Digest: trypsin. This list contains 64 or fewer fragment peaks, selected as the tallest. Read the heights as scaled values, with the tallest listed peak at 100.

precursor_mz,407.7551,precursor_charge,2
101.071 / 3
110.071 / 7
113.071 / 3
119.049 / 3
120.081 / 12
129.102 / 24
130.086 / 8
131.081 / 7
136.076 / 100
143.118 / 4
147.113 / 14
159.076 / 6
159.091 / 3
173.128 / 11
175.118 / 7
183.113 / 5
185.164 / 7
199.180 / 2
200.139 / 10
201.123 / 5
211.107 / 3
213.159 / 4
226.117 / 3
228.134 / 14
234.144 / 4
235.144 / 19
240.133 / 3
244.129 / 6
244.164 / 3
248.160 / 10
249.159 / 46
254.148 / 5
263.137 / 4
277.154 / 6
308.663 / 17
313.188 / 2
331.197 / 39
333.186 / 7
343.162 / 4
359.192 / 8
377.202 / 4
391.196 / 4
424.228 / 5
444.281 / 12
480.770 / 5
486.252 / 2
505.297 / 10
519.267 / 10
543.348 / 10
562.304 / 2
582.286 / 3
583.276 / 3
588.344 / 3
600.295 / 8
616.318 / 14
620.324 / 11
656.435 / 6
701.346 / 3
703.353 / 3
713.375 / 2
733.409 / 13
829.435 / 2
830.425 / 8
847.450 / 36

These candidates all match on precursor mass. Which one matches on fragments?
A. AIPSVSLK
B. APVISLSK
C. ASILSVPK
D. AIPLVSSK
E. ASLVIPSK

E - ASLVIPSK. b and y ions with a match: 1 for A, 2 for B, 5 for C, 2 for D and 7 for E.

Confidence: 99%
Identified fragments:
ion	m/z
y1-H2O	129.102
y1-NH3	130.086
a2	131.081
y1	147.113
b2	159.076
y2	234.144
a3	244.164
b3-H2O	254.148
y3-H2O	313.188
y3	331.197
y4	444.281
y5	543.348
y6	656.435
Probably mixed in: VYINLDKETK (3+, m/z 408.23): y2 248.160, b2 263.137, y3 377.202, y4 505.297, y5 620.324, y6 733.409, y7 847.450